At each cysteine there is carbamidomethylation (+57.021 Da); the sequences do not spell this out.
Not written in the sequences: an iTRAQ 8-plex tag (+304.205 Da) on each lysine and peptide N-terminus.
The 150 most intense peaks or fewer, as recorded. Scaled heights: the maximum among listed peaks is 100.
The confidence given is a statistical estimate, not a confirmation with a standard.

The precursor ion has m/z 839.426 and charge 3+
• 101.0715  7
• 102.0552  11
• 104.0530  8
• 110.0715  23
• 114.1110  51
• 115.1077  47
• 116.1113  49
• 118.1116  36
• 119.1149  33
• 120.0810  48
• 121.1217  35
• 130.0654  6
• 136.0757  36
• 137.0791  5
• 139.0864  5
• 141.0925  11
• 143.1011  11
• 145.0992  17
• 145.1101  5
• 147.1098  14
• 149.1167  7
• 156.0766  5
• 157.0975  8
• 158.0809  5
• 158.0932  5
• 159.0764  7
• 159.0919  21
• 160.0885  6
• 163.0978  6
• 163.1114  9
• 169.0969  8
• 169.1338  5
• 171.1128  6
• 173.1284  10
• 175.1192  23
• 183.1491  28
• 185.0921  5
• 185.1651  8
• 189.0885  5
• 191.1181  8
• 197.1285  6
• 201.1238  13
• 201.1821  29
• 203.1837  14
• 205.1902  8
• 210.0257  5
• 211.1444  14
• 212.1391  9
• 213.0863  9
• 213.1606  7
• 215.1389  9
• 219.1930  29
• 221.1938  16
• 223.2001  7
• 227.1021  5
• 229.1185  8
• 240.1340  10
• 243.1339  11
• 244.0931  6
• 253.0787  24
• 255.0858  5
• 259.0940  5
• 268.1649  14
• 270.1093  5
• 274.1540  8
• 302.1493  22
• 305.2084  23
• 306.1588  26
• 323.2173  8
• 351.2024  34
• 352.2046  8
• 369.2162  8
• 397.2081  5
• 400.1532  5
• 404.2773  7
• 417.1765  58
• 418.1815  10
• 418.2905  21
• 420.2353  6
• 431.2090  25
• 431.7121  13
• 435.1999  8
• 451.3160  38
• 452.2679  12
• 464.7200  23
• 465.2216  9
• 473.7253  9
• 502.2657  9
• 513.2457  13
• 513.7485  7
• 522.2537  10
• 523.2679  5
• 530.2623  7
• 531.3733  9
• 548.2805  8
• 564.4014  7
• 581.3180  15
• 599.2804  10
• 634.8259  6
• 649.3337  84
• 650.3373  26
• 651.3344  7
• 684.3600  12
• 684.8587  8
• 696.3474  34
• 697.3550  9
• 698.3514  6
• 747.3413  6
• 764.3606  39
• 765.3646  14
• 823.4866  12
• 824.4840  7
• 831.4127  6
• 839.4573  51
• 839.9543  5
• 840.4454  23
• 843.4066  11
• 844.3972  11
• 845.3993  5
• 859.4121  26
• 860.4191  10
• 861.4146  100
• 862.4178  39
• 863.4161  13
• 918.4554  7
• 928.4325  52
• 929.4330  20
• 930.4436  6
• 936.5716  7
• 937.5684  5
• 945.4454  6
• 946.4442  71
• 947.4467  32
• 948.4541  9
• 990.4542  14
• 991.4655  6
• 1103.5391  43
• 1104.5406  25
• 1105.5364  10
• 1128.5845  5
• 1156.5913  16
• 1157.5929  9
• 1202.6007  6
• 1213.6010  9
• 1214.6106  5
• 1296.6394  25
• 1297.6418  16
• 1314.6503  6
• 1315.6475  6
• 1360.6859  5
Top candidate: FEDYSPIGTVIEPN[Deamidated]TLEMR
Confidence: 99%
Mods: deamidation on N14 | Molecular formula: C105[13C]7H174N25[15N]O37S | Monoisotopic mass: 2515.2459 Da | Explained intensity: 59% | Bonds covered: 16 of 18 | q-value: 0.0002 | Measured neutral mass: 2515.256 Da | Order taken from the database: F1-E2, P6-I7
Ions assigned: y1 (175.1192) | y2 (306.1588) | y3 (435.1999) | y4 (548.2805) | y5 (649.3337) | y6 (764.3606) | y7 (861.4146) | y7²⁺ (431.2090) | y8 (990.4542) | y9 (1103.5391) | y10 (1202.6007) | y12 (1360.6859) | b2 (581.3180) | b3 (696.3474) | b4 (859.4121) | b5 (946.4442) | b7 (1156.5913) | b8 (1213.6010) | b9 (1314.6503) | y1-NH3 (158.0932) | y6-NH3 (747.3413) | y7-H2O (843.4066) | b5-H2O (928.4325) | b9-H2O (1296.6394) | a4 (831.4127) | a5 (918.4554) | a7 (1128.5845) | internal SP-CO (157.0975) | internal GT (159.0764) | internal IG (171.1128) | internal TV-CO (173.1284) | internal PI-CO (183.1491) | internal SP (185.0921) | internal VI-CO (185.1651) | internal TL-H2O (197.1285) | internal TV (201.1238) | internal PI (211.1444) | internal PN[Deamidated] (213.0863) | internal VI (213.1606) | internal TL (215.1389) | internal EP (227.1021) | internal IE (243.1339) | internal PIG (268.1649) | Imm-E (102.0552) | Imm-M (104.0530) | Imm-Y (136.0757) | reporter ion (114.1110) | reporter ion (115.1077) | reporter ion (116.1113) | reporter ion (118.1116) | reporter ion (119.1149) | reporter ion (121.1217) | Imm-Y isotope (137.0791) | y7²⁺ isotope (431.7121) | y5 isotope (650.3373) | b3 isotope (697.3550) | y6 isotope (765.3646) | b4 isotope (860.4191) | y7 isotope (862.4178) | y7 2nd isotope (863.4161) | b5-H2O isotope (929.4330) | b5-H2O 2nd isotope (930.4436) | b5 isotope (947.4467) | b5 2nd isotope (948.4541) | y8 isotope (991.4655) | y9 isotope (1104.5406) | y9 2nd isotope (1105.5364) | b7 isotope (1157.5929) | b8 isotope (1214.6106) | b9-H2O isotope (1297.6418) | b9 isotope (1315.6475)

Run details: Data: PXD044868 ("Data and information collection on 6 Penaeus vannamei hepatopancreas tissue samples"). The specimen is from Penaeus vannamei. The sample: material: hepatopancreas; treatment: white spot syndrome virus infection; time: 12 h post infection. enzyme=trypsin. The mass spectrometer was Q Exactive HF.